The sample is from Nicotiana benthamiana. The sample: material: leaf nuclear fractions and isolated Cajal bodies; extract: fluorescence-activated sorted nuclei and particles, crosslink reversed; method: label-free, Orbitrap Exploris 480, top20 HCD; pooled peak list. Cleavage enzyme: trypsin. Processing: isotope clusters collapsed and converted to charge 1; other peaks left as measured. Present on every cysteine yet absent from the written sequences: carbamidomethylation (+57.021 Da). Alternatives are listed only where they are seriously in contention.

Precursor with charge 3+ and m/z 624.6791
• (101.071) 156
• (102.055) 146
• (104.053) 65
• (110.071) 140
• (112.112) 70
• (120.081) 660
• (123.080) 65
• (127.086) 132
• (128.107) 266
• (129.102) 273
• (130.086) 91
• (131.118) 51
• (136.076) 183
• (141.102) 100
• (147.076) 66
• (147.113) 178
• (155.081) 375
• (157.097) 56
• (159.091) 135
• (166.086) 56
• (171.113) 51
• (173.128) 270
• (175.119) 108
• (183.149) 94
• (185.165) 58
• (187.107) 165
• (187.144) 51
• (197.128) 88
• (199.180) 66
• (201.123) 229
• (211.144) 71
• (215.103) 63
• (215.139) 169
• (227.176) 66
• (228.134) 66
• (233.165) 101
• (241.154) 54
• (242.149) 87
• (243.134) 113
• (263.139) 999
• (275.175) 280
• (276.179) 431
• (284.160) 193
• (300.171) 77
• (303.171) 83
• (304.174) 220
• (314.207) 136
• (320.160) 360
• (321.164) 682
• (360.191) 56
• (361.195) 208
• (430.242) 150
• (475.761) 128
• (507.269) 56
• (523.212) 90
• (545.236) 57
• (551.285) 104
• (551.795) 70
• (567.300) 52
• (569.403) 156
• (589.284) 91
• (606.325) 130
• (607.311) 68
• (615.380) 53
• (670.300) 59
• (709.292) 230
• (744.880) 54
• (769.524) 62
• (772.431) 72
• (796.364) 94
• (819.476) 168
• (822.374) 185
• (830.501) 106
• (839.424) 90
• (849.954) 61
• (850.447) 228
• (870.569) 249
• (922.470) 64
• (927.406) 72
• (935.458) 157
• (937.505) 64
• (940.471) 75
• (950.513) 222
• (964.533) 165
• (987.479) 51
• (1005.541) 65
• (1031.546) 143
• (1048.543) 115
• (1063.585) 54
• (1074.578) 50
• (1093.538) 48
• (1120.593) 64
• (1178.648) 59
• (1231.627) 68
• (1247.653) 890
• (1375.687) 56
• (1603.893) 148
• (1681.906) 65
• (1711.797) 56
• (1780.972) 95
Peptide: unassigned